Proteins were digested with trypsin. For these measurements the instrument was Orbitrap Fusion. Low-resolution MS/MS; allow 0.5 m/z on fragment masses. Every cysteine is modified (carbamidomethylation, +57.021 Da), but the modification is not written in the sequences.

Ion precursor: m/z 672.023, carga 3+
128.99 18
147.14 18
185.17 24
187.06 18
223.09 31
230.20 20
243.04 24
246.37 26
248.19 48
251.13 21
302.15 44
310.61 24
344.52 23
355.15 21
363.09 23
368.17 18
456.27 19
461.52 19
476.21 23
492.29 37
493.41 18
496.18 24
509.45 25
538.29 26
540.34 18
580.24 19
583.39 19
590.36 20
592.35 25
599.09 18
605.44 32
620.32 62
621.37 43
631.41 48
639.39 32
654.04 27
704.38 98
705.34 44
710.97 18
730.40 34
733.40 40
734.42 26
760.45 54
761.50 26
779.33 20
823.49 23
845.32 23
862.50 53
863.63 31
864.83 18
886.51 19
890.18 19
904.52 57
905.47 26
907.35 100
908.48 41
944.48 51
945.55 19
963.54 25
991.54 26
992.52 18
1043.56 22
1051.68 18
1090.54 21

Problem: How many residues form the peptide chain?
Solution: A total of 17 residues.

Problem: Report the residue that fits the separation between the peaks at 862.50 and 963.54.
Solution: Spacing 101.04 -> threonine (T), residue mass 101.05.

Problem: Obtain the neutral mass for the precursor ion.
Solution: In daltons, 2013.047, from (m/z − 1.00728) × 3.

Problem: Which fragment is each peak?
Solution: y1 +K 147.14; y2 +T 248.19; y3 +D 363.09; y4 +L 476.21; y5 +E 605.44; y6 +V 704.38; y8 +SI 904.52; y9 +M[Oxidation] 1051.68; b2 +HI 251.13; b4 +LQ 492.29; b5 +Q 620.32; b5 2+ 310.61; b6 +L 733.40; b7 +E 862.50; b8 +T 963.54; y2-H2O 230.20; y8-H2O 886.51; b10-H2O 2+ 590.36; a2 223.09; a5 592.35; b7 13C 863.63; y8 13C 905.47

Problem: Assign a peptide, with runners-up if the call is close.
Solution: HILQQLETM[Oxidation]SIVELDTK
Conf.: 99%
Not ruled out: n/a

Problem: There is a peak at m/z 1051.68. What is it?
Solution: The m/z 1051.68 peak is y9, meaning the last 9 residues (MSIVELDTK), charge 1+.